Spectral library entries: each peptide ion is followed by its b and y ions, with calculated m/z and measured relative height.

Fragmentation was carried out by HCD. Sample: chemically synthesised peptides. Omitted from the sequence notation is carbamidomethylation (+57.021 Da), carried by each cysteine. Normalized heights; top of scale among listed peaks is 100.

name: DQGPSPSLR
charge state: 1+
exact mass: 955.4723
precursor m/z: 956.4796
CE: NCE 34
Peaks
mass:175.119; ab:24; ann:y1
mass:244.093; ab:2; ann:b2
mass:288.203; ab:3; ann:y2
mass:301.114; ab:4; ann:b3
mass:472.288; ab:7; ann:y4
mass:656.373; ab:3; ann:y6
mass:713.394; ab:4; ann:y7
mass:841.453; ab:100; ann:y8

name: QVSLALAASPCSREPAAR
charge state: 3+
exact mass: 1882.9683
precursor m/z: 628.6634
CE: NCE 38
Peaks
mass:175.119; ab:49; ann:y1
mass:228.134; ab:21; ann:b2
mass:246.156; ab:2; ann:y2
mass:315.166; ab:10; ann:b3
mass:393.714; ab:2; ann:y7^2
mass:414.246; ab:69; ann:y4
mass:522.256; ab:18; ann:y9^2
mass:543.289; ab:10; ann:y5
mass:565.772; ab:17; ann:y10^2
mass:601.291; ab:39; ann:y11^2
mass:636.809; ab:79; ann:y12^2
mass:693.351; ab:68; ann:y13^2
mass:728.870; ab:75; ann:y14^2
mass:785.412; ab:24; ann:y15^2
mass:786.422; ab:7; ann:y7
mass:819.917; ab:7; ann:b16^2
mass:828.928; ab:100; ann:y16^2
mass:878.462; ab:10; ann:y17^2
mass:1043.505; ab:7; ann:y9

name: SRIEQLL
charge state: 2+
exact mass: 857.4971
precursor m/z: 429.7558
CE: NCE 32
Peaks
mass:132.102; ab:30; ann:y1
mass:243.637; ab:3; ann:b4^2
mass:244.140; ab:9; ann:b2
mass:245.186; ab:7; ann:y2
mass:307.666; ab:3; ann:b5^2
mass:357.224; ab:7; ann:b3
mass:486.267; ab:46; ann:b4
mass:614.326; ab:100; ann:b5
mass:727.410; ab:25; ann:b6

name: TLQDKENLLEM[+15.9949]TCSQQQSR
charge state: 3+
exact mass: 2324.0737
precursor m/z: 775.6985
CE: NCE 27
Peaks
mass:175.119; ab:16; ann:y1
mass:215.139; ab:35; ann:b2
mass:262.151; ab:36; ann:y2
mass:343.198; ab:9; ann:b3
mass:390.210; ab:30; ann:y3
mass:415.206; ab:6; ann:b7^2
mass:447.198; ab:16; ann:y7^2
mass:458.225; ab:5; ann:b4
mass:471.748; ab:15; ann:b8^2
mass:497.722; ab:9; ann:y8^2
mass:518.268; ab:57; ann:y4
mass:528.290; ab:10; ann:b9^2
mass:571.240; ab:10; ann:y9^2
mass:586.320; ab:5; ann:b5
mass:592.812; ab:16; ann:b10^2
mass:635.761; ab:10; ann:y10^2
mass:646.327; ab:35; ann:y5
mass:666.329; ab:12; ann:b11^2
mass:692.303; ab:7; ann:y11^2
mass:715.362; ab:10; ann:b6
mass:716.853; ab:5; ann:b12^2
mass:733.359; ab:97; ann:y6
mass:796.868; ab:5; ann:b13^2
mass:829.405; ab:30; ann:b7
mass:893.389; ab:100; ann:y7
mass:934.435; ab:6; ann:y15^2
mass:942.489; ab:79; ann:b8
mass:968.443; ab:5; ann:b16^2
mass:991.949; ab:21; ann:y16^2
mass:994.437; ab:92; ann:y8
mass:1055.573; ab:29; ann:b9
mass:1055.978; ab:31; ann:y17^2
mass:1141.472; ab:42; ann:y9
mass:1184.616; ab:22; ann:b10
mass:1270.515; ab:43; ann:y10
mass:1383.599; ab:7; ann:y11

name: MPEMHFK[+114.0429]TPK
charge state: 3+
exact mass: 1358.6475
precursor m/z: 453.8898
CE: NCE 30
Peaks
mass:147.113; ab:5; ann:y1
mass:244.166; ab:28; ann:y2
mass:345.213; ab:10; ann:y3
mass:358.143; ab:8; ann:b3
mass:367.713; ab:2; ann:y5^2
mass:436.243; ab:12; ann:y6^2
mass:501.763; ab:17; ann:y7^2
mass:566.284; ab:14; ann:y8^2
mass:587.351; ab:12; ann:y4
mass:614.811; ab:100; ann:y9^2
mass:734.420; ab:21; ann:y5
mass:871.478; ab:16; ann:y6
mass:1002.519; ab:12; ann:y7
mass:1131.562; ab:4; ann:y8

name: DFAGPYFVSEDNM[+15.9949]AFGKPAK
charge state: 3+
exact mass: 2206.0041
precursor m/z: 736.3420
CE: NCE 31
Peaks
mass:147.113; ab:15; ann:y1
mass:218.150; ab:6; ann:y2
mass:263.103; ab:100; ann:b2
mass:315.203; ab:68; ann:y3
mass:334.140; ab:21; ann:b3
mass:391.161; ab:8; ann:b4
mass:433.234; ab:2; ann:y8^2
mass:443.298; ab:6; ann:y4
mass:490.255; ab:3; ann:y9^2
mass:500.319; ab:22; ann:y5
mass:547.769; ab:2; ann:y10^2
mass:612.290; ab:3; ann:y11^2
mass:647.388; ab:14; ann:y6
mass:655.806; ab:18; ann:y12^2
mass:705.340; ab:14; ann:y13^2
mass:718.425; ab:12; ann:y7
mass:778.874; ab:18; ann:y14^2
mass:798.346; ab:1; ann:b7
mass:860.406; ab:6; ann:y15^2
mass:865.460; ab:2; ann:y8
mass:897.414; ab:1; ann:b8
mass:908.932; ab:14; ann:y16^2
mass:937.443; ab:15; ann:y17^2
mass:972.962; ab:11; ann:y18^2
mass:979.503; ab:9; ann:y9
mass:1094.530; ab:7; ann:y10
mass:1223.573; ab:7; ann:y11
mass:1310.604; ab:31; ann:y12
mass:1409.673; ab:12; ann:y13
mass:1556.741; ab:5; ann:y14

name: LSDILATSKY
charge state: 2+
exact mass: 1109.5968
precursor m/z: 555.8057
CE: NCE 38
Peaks
mass:182.081; ab:28; ann:y1
mass:201.123; ab:54; ann:b2
mass:310.176; ab:42; ann:y2
mass:316.150; ab:100; ann:b3
mass:397.208; ab:32; ann:y3
mass:429.234; ab:24; ann:b4
mass:498.256; ab:34; ann:y4
mass:499.264; ab:5; ann:y9^2
mass:569.293; ab:40; ann:y5
mass:682.377; ab:29; ann:y6
mass:795.461; ab:7; ann:y7
mass:910.488; ab:10; ann:y8
mass:997.520; ab:14; ann:y9

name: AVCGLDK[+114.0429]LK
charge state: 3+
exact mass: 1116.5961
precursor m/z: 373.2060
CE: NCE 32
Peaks
mass:147.113; ab:81; ann:y1
mass:171.113; ab:100; ann:b2
mass:260.197; ab:70; ann:y2
mass:331.143; ab:54; ann:b3
mass:365.727; ab:8; ann:y5^2
mass:388.165; ab:13; ann:b4
mass:474.253; ab:5; ann:y7^2
mass:502.335; ab:55; ann:y3
mass:617.362; ab:96; ann:y4
mass:730.446; ab:69; ann:y5
mass:787.467; ab:52; ann:y6
mass:947.498; ab:4; ann:y7

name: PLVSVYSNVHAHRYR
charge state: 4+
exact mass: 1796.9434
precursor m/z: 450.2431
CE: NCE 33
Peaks
mass:175.119; ab:21; ann:y1
mass:211.144; ab:44; ann:b2
mass:280.484; ab:7; ann:y6^3
mass:310.213; ab:17; ann:b3
mass:316.175; ab:1; ann:y4^2
mass:338.182; ab:8; ann:y2
mass:351.693; ab:14; ann:y5^2
mass:397.245; ab:18; ann:b4
mass:420.223; ab:39; ann:y6^2
mass:434.887; ab:3; ann:y10^3
mass:469.757; ab:20; ann:y7^2
mass:494.283; ab:2; ann:y3
mass:496.313; ab:5; ann:b5
mass:526.779; ab:34; ann:y8^2
mass:570.294; ab:100; ann:y9^2
mass:631.342; ab:7; ann:y4
mass:651.826; ab:98; ann:y10^2
mass:659.376; ab:1; ann:b6
mass:701.360; ab:22; ann:y11^2
mass:702.379; ab:12; ann:y5
mass:744.876; ab:80; ann:y12^2
mass:794.411; ab:8; ann:y13^2
mass:839.438; ab:4; ann:y6